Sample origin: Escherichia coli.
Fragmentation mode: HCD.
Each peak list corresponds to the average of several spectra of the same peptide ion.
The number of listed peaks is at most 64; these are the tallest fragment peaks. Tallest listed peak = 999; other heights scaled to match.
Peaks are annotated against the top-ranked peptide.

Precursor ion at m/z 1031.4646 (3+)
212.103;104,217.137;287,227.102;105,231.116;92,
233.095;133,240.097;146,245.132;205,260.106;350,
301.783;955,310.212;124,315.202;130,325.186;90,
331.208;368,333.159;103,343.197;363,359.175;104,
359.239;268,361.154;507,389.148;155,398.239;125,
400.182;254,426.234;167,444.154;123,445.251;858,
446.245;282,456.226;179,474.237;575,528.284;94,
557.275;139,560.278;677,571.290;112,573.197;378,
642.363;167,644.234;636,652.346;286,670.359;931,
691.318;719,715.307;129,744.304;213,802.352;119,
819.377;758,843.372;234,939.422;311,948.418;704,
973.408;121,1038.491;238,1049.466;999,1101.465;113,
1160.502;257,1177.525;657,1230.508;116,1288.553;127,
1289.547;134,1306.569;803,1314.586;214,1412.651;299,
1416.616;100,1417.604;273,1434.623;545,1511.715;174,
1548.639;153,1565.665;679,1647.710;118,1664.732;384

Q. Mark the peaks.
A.
  331.208 y3 +GVR
  445.251 y4 +N
  560.278 y5 +D
  691.318 y6 +M
  819.377 y7 +Q
  948.418 y8 +E
  1049.466 y9 +T
  1177.525 y10 +Q
  1306.569 y11 +E
  1434.623 y12 +Q
  245.132 b2 +IM
  474.237 b5 +TGA
  571.290 b6 +P
  670.359 b7 +V
  1412.651 b14
  1511.715 b15 +V
  802.352 y7-NH3
  1160.502 y10-NH3
  1288.553 y11-H2O
  1289.547 y11-NH3
  1416.616 y12-H2O
  1417.604 y12-NH3
  456.226 b5-H2O
  652.346 b7-H2O
  217.137 a2
  446.245 a5
  642.363 a7
  227.102 int. PE
  233.095 int. MT
  260.106 int. QM
  325.186 int. GAPV
  361.154 int. MTGA
  389.148 int. EQM
  444.154 int. PEGC(cam)
  573.197 int. PEGC(cam)E
  644.234 int. PEGC(cam)EA

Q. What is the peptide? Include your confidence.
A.
1. IMTGAPVPEGC(cam)EAVVM(ox)QEQTEQMDNGVR	probable, 95%
2. IMTGAPVP(ox)EGC(cam)EAVVMQEQTEQMDNGVR	unlikely, 5%
Same sequence; the site is what is uncertain.

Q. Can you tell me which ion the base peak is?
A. m/z 1049.466 represents y9, namely the last 9 residues (TEQMDNGVR), charge 1+.

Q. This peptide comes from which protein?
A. Molybdopterin molybdenumtransferase (moeA, P12281), residues 98 to 125.

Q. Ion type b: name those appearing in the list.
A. b2, b5, b6, b7, b14 and b15.